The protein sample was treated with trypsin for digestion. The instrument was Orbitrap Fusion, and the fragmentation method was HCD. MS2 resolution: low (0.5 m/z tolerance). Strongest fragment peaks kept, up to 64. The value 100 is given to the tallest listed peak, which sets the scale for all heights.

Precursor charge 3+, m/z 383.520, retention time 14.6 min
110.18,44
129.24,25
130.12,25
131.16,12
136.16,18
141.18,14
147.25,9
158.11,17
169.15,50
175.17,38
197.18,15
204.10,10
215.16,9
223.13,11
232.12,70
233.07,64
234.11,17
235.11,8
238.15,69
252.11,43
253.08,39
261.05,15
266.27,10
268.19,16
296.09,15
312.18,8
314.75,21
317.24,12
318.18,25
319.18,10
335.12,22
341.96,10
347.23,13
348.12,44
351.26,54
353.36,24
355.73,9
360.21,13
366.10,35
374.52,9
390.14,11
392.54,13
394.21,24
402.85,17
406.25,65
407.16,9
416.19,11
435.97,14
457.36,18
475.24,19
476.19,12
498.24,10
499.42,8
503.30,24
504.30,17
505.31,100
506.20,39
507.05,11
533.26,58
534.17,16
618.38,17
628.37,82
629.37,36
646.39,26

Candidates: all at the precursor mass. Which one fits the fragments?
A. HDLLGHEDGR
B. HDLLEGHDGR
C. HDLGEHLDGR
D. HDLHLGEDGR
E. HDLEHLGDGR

Candidate D. The b and y ions that match come to 10 for A, 7 for B, 7 for C, 13 for D and 7 for E.

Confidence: 0.99
Annotated peaks: 110.18 H immonium; 158.11 y1-NH3; 175.17 y1; 215.16 y2-NH3; 232.12 y2; 252.11 b4++; 347.23 y3; 366.10 b3; 476.19 y4; 503.30 b4; 533.26 y5; 534.17 y5 M+1; 646.39 y6